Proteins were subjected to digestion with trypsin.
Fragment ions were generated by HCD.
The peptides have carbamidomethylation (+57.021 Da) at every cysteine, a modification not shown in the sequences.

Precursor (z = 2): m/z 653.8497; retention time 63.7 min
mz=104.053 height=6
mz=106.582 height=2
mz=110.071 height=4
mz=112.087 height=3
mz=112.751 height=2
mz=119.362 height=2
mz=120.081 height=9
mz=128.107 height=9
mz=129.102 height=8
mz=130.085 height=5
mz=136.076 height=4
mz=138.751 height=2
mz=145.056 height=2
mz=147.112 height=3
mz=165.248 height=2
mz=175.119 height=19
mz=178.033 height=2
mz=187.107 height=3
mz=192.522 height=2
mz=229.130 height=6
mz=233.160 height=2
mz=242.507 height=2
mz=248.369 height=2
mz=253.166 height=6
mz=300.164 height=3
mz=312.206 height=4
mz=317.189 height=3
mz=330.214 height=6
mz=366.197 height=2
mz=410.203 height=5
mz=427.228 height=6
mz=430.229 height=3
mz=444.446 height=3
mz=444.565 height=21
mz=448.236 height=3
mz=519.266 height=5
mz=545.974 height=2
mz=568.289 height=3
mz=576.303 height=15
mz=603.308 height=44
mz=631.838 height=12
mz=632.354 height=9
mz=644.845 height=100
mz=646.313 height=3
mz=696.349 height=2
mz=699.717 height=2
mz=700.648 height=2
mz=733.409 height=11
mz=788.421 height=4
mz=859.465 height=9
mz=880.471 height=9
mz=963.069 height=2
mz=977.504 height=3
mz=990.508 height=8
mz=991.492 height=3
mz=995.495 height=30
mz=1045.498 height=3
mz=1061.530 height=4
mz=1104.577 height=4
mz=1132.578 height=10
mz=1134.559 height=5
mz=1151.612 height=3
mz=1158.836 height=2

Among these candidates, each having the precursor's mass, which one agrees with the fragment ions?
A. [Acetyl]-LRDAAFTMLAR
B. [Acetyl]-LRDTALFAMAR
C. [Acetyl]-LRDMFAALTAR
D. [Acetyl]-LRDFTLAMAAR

The peptide is [Acetyl]-LRDFTLAMAAR (D). b and y ions that find a matching peak: 9 for A, 13 for B, 9 for C and 18 for D.

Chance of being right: 0.99
Identified fragments:
644.845	precursor-H2O 2+
995.495	y9
175.119	y1
576.303	y10 2+
733.409	y7
1132.578	b10
880.471	y8
120.081	immonium F
128.107	a1
859.465	b7
632.354	y6
990.508	b8
427.228	b3
104.053	immonium M
229.130	y2-NH3
519.266	y5
410.203	b3-NH3
1134.559	y10-NH3
1061.530	b9
788.421	b6
312.206	b2
977.504	y9-H2O
1151.612	y10
300.164	y3-NH3
430.229	b7 2+
448.236	y4
112.087	immonium R-NH3
317.189	y3